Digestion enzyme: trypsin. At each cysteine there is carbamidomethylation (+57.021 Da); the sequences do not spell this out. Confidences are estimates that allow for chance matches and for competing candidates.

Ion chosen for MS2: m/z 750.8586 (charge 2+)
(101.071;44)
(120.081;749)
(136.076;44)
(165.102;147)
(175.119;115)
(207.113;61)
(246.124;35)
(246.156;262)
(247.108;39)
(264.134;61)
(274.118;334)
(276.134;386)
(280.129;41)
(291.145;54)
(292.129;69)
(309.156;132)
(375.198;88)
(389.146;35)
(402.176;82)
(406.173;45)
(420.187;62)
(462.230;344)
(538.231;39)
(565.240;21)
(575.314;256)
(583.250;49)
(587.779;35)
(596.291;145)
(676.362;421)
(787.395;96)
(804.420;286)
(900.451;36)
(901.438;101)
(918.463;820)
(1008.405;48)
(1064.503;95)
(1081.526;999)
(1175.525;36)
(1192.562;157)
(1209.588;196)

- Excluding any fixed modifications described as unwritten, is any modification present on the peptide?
  Negative.

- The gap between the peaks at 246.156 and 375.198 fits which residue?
  Subtraction gives 129.042, which matches the residue mass of glutamate (E) (129.043).

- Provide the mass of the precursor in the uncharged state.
  The calculation (m/z − 1.00728) × 2 returns 1499.703 Da.

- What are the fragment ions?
  101.071 (immonium Q), 120.081 (immonium F), 136.076 (immonium Y), 175.119 (y1+), 246.156 (y2+), 264.134 (a3+), 274.118 (b3-H2O+), 276.134 (FQ internal), 292.129 (b3+), 375.198 (y3+), 402.176 (b4-H2O+), 406.173 (QYN internal), 420.187 (b4+), 462.230 (y4+), 565.240 (b5-H2O+), 575.314 (y5+), 583.250 (b5+), 596.291 (y10-H2O++), 676.362 (y6+), 787.395 (y7-NH3+), 804.420 (y7+), 900.451 (y8-H2O+), 901.438 (y8-NH3+), 918.463 (y8+), 1064.503 (y9-NH3+), 1081.526 (y9+), 1192.562 (y10-NH3+), 1209.588 (y10+)

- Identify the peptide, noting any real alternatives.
  GSFQYNQTLSEAR
Conf.: almost certain

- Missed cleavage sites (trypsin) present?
  No site was missed.

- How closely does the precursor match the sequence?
  The m/z should be 750.8575 in theory, so the error is +1.4 ppm.

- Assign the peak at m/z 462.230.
  Ion y4+ is the peak at m/z 462.230: the last 4 residues (SEAR), charge 1+.

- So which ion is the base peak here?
  For m/z 1081.526, the assignment is y9+: the last 9 residues (YNQTLSEAR), charge 1+.